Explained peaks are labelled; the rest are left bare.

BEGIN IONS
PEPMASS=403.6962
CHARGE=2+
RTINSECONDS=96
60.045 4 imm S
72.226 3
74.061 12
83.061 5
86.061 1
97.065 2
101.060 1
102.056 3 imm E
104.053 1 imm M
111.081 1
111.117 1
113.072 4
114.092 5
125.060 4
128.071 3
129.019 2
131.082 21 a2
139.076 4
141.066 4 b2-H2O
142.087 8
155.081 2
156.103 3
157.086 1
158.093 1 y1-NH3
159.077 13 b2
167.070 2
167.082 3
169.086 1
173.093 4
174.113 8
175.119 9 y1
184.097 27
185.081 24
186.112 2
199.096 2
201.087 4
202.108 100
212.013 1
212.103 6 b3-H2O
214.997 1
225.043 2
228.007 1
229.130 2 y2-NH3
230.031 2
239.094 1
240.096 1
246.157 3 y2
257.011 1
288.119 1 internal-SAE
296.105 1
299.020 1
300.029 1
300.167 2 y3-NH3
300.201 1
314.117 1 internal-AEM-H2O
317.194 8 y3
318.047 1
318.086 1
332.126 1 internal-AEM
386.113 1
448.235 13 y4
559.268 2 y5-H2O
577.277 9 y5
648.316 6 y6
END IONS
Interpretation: ASAEMAAR
ID confidence: 99%
Alternatives: n/a
Modifications: none
Chemical formula: C31H55N11O12S
Calculated mass: 805.3752 Da
Precursor error: +3.2 ppm
Matched intensity: 30%
Backbone bonds with an ion: 6 of 7
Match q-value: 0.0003
Protein match: Putative Outer membrane protein, OmpA/MotB family (NITMOv2_0198, A0A0K2G6R5)
Location: 46-53
Taxon: Nitrospira moscoviensis
Neutral mass: 805.378 Da
Residues the ladder does not order: A1-S2

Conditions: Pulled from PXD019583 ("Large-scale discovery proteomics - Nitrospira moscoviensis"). The origin of the sample is Nitrospira moscoviensis. The sample: strain: M-1; genome: NZ_CP011801.1; material: cells; medium: NOB mineral salts medium with nitrite; setting: membrane bioreactor, steady state; extract: membrane protein fraction (DDM solubilised). Proteins were digested with trypsin. Data acquired on Q Exactive.